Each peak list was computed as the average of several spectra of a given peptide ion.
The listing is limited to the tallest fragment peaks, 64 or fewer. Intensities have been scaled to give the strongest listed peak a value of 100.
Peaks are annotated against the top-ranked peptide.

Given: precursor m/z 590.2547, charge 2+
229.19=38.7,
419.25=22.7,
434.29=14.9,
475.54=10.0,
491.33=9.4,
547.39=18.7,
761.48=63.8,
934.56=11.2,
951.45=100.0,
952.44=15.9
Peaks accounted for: 229.19 is y2 +PL; 547.39 is y5 +M(ox)GN; 761.48 is y7 +VD; 419.25 is b4; 951.45 is b9; 952.44 is b9 isotope
Best hit: GM(ox)DVVDM(ox)GNPL
Match confidence: 90%
Could also be: none
Modifications: oxidation on M2 and oxidation on M7; Matched intensity: 85%; Bond coverage: 3 of 10; Order not fixed by the main ion series: G1-V4, V5-D6, M7-N9, P10-L11

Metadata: Sample species: Arabidopsis thaliana. Acquired with CID fragmentation. MS2 resolution: low (0.5 m/z tolerance).